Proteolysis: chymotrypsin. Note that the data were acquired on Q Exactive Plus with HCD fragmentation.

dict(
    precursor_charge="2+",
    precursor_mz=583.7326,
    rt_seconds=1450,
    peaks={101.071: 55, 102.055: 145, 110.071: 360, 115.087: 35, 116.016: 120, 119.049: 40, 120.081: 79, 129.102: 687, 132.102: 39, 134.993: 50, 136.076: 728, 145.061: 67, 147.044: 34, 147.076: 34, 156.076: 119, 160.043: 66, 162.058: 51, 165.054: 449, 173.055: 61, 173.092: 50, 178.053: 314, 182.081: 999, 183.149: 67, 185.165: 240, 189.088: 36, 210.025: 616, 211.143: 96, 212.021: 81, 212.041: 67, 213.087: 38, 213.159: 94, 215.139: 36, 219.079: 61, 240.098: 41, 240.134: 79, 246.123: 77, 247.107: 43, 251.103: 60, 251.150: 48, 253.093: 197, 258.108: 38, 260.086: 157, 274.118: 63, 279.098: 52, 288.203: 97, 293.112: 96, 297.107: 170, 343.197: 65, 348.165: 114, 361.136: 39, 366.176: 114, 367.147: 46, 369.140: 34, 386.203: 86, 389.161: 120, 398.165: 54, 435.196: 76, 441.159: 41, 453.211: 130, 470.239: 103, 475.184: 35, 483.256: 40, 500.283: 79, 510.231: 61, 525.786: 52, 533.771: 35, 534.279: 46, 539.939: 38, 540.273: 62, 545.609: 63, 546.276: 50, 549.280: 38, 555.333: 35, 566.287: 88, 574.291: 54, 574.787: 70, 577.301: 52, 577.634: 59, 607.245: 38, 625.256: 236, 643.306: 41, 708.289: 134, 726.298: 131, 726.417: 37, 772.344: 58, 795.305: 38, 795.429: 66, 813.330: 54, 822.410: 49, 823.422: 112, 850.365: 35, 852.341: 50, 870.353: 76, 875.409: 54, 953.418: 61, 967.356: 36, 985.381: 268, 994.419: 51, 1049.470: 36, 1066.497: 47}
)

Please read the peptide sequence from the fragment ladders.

Since the precursor at m/z 583.7326 has charge 2+, its neutral mass is 1165.451 Da.

y series from the C-terminal end, starting value H2O + H+ (19.018):
y1 182.081: +163.063 = Y
y2 297.107: +115.026 = D
y4 441.159: +144.052 = a gap that could be G + S
Step from the final y ion to the whole peptide (MH+): 725.30 = a gap, left open

b series, reading in from the N-terminus, initial value a proton (1.007):
b2 253.093: +252.086 = a gap that could be D + H
b3 366.176: +113.083 = L/I
b4 453.211: +87.035 = S
b5 510.231: +57.020 = G
b6 625.256: +115.025 = D
b7 726.298: +101.042 = T
b8 813.330: +87.032 = S
b9 870.353: +57.023 = G
b10 985.381: +115.028 = D
From the final b ion to the full peptide (MH+, water subtracted): 163.07 = Y

The steps fix [gap 252.086]LSGDTSGDY, where a mass stands for residues that they leave open. L stands for leucine or isoleucine, which have the same mass.

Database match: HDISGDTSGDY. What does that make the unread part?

252.086 = HD (calculated 252.086)
Peptide mass: 1165.452 Da (calculated).

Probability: 0.99
Annotation: immonium H 110.07; immonium Y 136.08; y1 182.08; b2 253.09; internal-SGD 260.09; y2-H2O 279.10; y2 297.11; b3-H2O 348.17; internal-SGDT 361.14; b3 366.18; b8-H2O++ 398.17; b4-H2O 435.20; y4 441.16; b4 453.21; b5 510.23; b6-H2O 607.25; b6 625.26; b7-H2O 708.29; b7 726.30; b8 813.33; b9-H2O 852.34; b9 870.35; b10 985.38